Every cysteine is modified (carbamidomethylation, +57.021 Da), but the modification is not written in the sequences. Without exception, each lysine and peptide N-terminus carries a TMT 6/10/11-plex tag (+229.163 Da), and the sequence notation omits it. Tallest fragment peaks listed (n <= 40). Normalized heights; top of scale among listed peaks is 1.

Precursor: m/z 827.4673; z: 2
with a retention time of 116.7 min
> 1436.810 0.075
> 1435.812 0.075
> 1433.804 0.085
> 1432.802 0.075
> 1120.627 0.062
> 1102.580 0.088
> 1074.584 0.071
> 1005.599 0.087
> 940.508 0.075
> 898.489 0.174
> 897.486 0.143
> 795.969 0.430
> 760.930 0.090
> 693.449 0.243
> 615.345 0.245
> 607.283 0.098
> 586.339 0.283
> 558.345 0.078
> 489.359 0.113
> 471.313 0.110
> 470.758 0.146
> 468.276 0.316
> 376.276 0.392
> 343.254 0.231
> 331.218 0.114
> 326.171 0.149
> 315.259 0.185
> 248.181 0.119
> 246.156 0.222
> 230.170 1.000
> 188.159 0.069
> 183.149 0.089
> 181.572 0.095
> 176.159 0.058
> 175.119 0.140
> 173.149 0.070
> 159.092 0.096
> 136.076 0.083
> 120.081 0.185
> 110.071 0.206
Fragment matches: y1 = 376.276, y2 = 489.359, y4 = 693.449, b1 = 343.254, b2 = 471.313, b3 = 586.339, b6-CH4SO = 897.486, a1 = 315.259, a3 = 558.345, imm. F = 120.081, whole tag = 230.170
Match: LQDM[+15.9949]LDGFIK
Est. probability: 99%
Modifications: oxidation on M4 | Calculated monoisotopic mass: 1652.9213 Da | Precursor error: -0.8 ppm | Cleavages seen: 6 of 9 | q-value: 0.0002 | Protein match: Eukaryotic translation initiation factor 5 (Eif5, P59325) | Location: 85-94 | Protein's organism: Mus musculus | Observed mass: 1652.920 Da

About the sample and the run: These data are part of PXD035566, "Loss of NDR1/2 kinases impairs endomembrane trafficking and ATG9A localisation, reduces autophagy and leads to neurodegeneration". The sample was obtained from Mus musculus. Recorded for this sample: strain: C57BL/6J background; material: hippocampus; time: postnatal day 20; extract: total proteome (phospho-enrichment flow-through), high-pH reversed-phase fraction; tmt mix: 5 control and 5 Ndr1/2 double knockout hippocampi; fraction: high-pH fraction 4. Proteins were proteolysed with trypsin. Mass spectrometer Orbitrap Eclipse, fragmentation HCD.